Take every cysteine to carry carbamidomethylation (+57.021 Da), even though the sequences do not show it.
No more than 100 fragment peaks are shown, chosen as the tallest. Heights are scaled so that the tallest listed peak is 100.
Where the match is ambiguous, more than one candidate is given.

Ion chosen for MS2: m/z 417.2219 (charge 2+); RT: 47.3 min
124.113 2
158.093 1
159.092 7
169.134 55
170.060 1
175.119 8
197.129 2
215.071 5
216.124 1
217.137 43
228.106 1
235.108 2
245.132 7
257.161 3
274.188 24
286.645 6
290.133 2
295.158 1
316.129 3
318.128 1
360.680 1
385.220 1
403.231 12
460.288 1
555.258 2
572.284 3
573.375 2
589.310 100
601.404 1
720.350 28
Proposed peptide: LMWEVR
Est. probability: 99%
Chemical formula: C38H60N10O9S
Monoisotopic mass: 832.4265 Da
Precursor error: +3.2 ppm
Share of listed intensity explained: 77%
Precursor neutral mass: 832.429 Da
Order taken from the database: none
Fragment annotation: 175.119 y1+, 274.188 y2+, 403.231 y3+, 589.310 y4+, 295.158 y4++, 720.350 y5+, 360.680 y5++, 245.132 b2+, 158.093 y1-NH3+, 257.161 y2-NH3+, 385.220 y3-H2O+, 572.284 y4-NH3+, 286.645 y4-NH3++, 217.137 a2+, 290.133 MW-CO internal, 316.129 WE internal, 318.128 MW internal, 159.092 immonium W

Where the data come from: Origin (species): Homo sapiens. The spectra were recorded with HCD fragmentation.